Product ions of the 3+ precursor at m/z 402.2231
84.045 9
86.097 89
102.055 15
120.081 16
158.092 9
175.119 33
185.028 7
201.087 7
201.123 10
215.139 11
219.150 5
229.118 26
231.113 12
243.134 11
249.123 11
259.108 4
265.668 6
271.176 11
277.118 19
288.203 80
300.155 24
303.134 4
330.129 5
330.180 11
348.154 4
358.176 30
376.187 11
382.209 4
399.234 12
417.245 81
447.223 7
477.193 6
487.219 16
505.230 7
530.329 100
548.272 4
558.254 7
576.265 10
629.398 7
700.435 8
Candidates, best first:
* EFVEAVLELR, 99%
Mods: none
Formula: C55H89N13O17
Calculated monoisotopic mass: 1203.6499 Da
Mass error: -2.0 ppm
Share of listed intensity explained: 92%
Source protein: Core histone macro-H2A.1 (MACROH2A1, O75367)
Position in protein: 237-246
Neutral mass: 1203.647 Da
Order not shown by the fragments: E1-F2
Fragment annotation: 84.045 [imm E-H2O] | 86.097 [imm L/I] | 102.055 [a1+] | 120.081 [imm F] | 158.092 [y1-NH3+] | 175.119 [y1+] | 201.087 [int(EA)] | 201.123 [int(VE-CO)] | 215.139 [int(LE-CO)] | 229.118 [int(VE)] | 243.134 [int(LE)] | 249.123 [a2+] | 259.108 [b2-H2O+] | 265.668 [y4++] | 271.176 [y2-NH3+] | 277.118 [b2+] | 288.203 [y2+] | 300.155 [int(VEA)] | 358.176 [b3-H2O+] | 376.187 [b3+] | 399.234 [y3-H2O+] | 417.245 [y3+] | 447.223 [int(FVEA)] | 487.219 [b4-H2O+] | 505.230 [b4+] | 530.329 [y4+] | 548.272 [a5+] | 558.254 [b5-H2O+] | 576.265 [b5+] | 629.398 [y5+] | 700.435 [y6+]

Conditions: The sample was obtained from Homo sapiens. Proteins were subjected to digestion with trypsin. Fragmentation: HCD.